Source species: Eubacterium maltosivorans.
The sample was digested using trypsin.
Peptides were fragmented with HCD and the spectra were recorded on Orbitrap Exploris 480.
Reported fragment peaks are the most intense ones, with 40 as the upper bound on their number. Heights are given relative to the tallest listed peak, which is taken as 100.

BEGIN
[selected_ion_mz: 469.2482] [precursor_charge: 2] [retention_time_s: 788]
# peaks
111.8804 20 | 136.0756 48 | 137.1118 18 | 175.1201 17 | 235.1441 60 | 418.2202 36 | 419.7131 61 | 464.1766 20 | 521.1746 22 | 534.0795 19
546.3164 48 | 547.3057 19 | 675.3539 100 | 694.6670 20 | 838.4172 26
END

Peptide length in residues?
7 residues in total.

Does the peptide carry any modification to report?
No, none to report.

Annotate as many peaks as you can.
y1 = 175.1201 | y3 = 418.2202 | y4 = 546.3164 | y5 = 675.3539 | y6 = 838.4172 | y6++ = 419.7131 | a2 = 235.1441 | imm Y = 136.0756

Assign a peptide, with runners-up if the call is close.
{"VYEKWGR": "very high"}

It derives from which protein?
DUF111 domain-containing protein (CPZ25_000620, A0A4P9C3C8), residues 136 to 142.

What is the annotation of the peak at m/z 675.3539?
m/z 675.3539 corresponds to y5, i.e. the last 5 residues (EKWGR), charge 1+.